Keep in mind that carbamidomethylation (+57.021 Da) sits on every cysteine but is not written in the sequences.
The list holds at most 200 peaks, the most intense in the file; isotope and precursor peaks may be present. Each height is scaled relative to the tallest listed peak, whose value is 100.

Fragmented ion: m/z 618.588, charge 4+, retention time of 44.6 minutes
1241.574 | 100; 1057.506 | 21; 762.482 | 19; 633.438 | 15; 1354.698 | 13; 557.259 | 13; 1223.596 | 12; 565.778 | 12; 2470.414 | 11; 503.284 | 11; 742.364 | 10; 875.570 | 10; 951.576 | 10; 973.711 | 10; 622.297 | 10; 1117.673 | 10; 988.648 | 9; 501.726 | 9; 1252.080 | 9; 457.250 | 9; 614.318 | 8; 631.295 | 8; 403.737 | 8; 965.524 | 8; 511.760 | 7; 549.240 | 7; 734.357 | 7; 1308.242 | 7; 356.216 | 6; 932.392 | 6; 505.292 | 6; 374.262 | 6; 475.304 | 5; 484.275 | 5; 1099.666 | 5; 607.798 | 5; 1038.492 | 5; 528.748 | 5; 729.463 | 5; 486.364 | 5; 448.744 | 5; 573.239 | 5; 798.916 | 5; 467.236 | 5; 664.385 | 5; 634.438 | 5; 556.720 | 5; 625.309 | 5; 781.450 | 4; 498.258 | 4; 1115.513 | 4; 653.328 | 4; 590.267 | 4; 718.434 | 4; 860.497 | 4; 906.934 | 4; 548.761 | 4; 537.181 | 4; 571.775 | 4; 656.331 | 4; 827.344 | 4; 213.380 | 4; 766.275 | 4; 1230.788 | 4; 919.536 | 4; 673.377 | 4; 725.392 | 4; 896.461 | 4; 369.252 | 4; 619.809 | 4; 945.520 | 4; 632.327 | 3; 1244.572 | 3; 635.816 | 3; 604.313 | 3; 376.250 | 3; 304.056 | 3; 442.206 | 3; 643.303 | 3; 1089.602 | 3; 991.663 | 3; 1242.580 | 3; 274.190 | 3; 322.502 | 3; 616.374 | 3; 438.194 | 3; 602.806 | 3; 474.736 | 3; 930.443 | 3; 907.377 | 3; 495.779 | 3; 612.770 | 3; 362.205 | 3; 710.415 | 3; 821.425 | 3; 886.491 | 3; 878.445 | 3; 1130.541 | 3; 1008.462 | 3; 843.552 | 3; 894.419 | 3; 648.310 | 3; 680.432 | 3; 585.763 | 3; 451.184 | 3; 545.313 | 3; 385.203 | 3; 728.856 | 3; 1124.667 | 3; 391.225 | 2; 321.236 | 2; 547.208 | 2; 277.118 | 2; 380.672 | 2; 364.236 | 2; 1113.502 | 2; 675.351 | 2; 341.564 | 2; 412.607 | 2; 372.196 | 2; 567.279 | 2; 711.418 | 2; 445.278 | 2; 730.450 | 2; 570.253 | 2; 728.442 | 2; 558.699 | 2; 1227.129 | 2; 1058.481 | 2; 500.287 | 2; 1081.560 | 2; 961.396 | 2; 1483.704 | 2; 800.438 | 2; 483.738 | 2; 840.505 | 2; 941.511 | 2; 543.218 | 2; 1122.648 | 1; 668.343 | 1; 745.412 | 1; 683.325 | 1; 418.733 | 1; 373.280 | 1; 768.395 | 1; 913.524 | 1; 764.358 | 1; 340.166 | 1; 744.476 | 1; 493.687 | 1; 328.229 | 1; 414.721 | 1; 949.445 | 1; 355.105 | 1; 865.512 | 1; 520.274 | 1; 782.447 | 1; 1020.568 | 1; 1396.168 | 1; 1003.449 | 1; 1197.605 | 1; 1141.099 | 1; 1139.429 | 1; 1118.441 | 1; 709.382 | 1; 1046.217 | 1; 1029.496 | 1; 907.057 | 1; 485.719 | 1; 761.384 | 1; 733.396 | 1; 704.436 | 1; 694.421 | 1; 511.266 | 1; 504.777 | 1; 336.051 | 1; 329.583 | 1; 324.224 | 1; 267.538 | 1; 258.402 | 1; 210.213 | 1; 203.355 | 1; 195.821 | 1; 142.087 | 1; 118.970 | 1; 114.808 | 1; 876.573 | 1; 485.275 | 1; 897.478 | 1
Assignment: KPLHYAADCGQLEILEFLLLK [99%]
Modifications: only the fixed ones; Chemical formula: C115H183N27O31S; Calculated monoisotopic mass: 2470.3294 Da; Matched intensity: 33%; Bond coverage: 13 of 20; Protein match: Myotrophin (MTPN, P58546); Neutral mass: 2470.323 Da; Order not fixed by the main ion series: K1-A6, L19-K21
Fragment matches:
321.236: b3-H2O
373.280: y3
391.225: b7²⁺
448.744: b8²⁺
484.275: int(QLEI)
485.275: int(QLEI) isotope
486.364: y4
511.266: int(PLHY)
528.748: b9²⁺
557.259: b10²⁺
612.770: b11-NH3²⁺
633.438: y5
634.438: y5 isotope
710.415: b6
711.418: b6 isotope
742.364: b13²⁺
744.476: y6-H2O
762.482: y6
781.450: b7
782.447: b7 isotope
875.570: y7
876.573: y7 isotope
878.445: b8-H2O
896.461: b8
988.648: y8
1038.492: b9-H2O
1099.666: y9-H2O
1113.502: b10
1117.673: y9
1230.788: y10
1241.574: b11
1242.580: b11 isotope
1483.704: b13

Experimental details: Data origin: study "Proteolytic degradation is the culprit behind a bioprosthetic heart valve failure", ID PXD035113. Organism(s): Homo sapiens. The enzyme used for digestion was trypsin. Acquisition instrument: maXis.